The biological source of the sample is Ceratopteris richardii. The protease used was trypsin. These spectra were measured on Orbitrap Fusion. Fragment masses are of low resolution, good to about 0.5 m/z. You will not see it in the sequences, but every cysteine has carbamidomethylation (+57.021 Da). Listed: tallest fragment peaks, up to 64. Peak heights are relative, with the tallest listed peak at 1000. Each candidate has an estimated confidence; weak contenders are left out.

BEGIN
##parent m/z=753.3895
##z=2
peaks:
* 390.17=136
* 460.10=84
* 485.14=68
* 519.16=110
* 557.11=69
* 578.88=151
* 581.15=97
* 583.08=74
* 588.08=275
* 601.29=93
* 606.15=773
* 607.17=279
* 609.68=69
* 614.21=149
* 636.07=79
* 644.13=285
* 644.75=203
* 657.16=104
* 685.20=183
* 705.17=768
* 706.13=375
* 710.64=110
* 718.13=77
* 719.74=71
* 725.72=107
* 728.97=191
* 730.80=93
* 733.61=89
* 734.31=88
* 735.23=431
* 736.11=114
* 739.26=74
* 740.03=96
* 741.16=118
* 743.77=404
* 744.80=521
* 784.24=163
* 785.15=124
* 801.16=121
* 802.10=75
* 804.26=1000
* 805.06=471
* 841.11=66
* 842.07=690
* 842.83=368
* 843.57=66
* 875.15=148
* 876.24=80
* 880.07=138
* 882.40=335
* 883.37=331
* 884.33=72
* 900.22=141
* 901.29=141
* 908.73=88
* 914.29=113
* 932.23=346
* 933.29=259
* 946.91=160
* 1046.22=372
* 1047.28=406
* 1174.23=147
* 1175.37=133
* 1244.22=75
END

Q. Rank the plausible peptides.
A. FALQNGAVVSEAGSR (confidence 99%)

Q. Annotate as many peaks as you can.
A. y8 (804.26), y6 (606.15), y7 (705.17), y8 iso1 (805.06), y7 iso1 (706.13), y11 (1046.22), y10 (932.23), y13 2+ (644.13), y6 iso1 (607.17), y6-H2O (588.08), y10 iso1 (933.29), b7-NH3 (685.20), b8-NH3 (784.24), b6-NH3 (614.21), b9 (900.22), y4 (390.17), b8 (801.16), y10-H2O (914.29), y5 (519.16), b4 (460.10), b8 iso1 (802.10), b5-NH3 (557.11)

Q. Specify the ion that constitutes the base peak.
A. What appears at m/z 804.26 is y8, namely the last 8 residues (VVSEAGSR), charge 1+.